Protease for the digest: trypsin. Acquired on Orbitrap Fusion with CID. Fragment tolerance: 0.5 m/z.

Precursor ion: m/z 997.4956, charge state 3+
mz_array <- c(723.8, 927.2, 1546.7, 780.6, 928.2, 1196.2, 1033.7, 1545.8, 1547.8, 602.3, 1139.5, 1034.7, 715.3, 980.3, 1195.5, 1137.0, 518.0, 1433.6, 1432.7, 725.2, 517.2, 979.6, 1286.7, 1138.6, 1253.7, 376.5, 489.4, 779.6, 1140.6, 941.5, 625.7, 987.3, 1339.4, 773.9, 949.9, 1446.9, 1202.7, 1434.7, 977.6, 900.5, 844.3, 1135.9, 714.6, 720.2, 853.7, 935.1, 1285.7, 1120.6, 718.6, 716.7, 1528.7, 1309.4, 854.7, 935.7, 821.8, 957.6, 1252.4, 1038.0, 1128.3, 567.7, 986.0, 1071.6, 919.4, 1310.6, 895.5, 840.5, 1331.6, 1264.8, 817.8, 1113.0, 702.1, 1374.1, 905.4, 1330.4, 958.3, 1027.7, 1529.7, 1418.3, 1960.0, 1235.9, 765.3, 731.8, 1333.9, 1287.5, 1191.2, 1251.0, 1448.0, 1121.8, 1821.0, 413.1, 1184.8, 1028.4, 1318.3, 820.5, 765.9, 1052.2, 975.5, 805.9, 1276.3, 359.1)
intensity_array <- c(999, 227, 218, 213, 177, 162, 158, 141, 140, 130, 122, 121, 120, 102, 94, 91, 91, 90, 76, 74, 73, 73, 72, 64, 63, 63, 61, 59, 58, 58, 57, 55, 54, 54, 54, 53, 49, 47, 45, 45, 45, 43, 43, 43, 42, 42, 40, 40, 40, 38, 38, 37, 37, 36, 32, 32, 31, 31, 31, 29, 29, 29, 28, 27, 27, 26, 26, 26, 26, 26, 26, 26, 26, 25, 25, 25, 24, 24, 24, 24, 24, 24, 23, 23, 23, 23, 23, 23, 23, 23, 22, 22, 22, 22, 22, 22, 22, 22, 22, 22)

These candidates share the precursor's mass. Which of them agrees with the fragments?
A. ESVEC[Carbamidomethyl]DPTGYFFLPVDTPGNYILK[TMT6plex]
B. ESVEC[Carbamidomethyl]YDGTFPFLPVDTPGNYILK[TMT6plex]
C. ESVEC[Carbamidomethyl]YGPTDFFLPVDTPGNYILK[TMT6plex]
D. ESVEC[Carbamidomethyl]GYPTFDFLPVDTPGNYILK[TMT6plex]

Answer: A, ESVEC[Carbamidomethyl]DPTGYFFLPVDTPGNYILK[TMT6plex].

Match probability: 99%
Annotation: {"y1": 376.5, "y2": 489.4, "y11(2+)": 723.8, "y13(2+)": 853.7, "b8-H2O": 900.5, "y14(2+)": 927.2, "b9": 975.5, "b17(2+)": 979.6, "y7": 1033.7, "y7+i": 1034.7, "b10": 1138.6, "b21(2+)": 1195.5, "b11": 1285.7, "b12": 1432.7, "b13": 1545.8}